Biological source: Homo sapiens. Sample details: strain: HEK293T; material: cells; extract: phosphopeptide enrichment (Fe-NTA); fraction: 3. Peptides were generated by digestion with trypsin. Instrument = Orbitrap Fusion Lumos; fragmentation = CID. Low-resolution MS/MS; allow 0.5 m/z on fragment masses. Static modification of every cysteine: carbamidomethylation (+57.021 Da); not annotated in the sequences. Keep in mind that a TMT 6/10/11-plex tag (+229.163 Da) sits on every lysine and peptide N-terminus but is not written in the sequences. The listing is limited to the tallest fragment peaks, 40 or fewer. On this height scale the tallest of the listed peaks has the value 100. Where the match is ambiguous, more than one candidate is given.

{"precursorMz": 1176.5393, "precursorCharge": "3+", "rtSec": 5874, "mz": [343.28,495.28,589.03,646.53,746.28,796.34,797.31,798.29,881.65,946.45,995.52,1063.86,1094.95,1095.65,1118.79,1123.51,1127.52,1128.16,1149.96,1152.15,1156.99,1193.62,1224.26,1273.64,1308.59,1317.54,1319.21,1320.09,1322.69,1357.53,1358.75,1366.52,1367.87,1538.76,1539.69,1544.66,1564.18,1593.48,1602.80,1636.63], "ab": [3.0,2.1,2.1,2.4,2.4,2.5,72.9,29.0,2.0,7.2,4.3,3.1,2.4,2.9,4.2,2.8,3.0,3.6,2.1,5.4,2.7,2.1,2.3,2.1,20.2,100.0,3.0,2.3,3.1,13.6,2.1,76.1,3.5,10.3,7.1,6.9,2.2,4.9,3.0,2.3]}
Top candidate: LPELDPRGS[+79.9663]DEENLDSETSASTESLLEER [very likely, 90%]
Bonds covered: 8 of 28
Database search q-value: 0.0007
Measured neutral mass: 3526.596 Da
Ion assignments: {"1322.69": "y12+", "1538.76": "y14+", "1127.52": "y20++", "1317.54": "y23++", "1366.52": "y24++", "1544.66": "y27++", "1593.48": "y28++", "343.28": "b1+", "797.31": "b5+", "881.65": "b13++", "995.52": "b15++", "1308.59": "y23-H2O++", "589.03": "b9-H3PO4++", "646.53": "b10-H3PO4++", "946.45": "b15-H3PO4++", "1224.26": "b20-H2O++", "1357.53": "y24-NH3++ or y24-H2O++", "798.29": "b5+ 13C", "1539.69": "y14+ 13C"}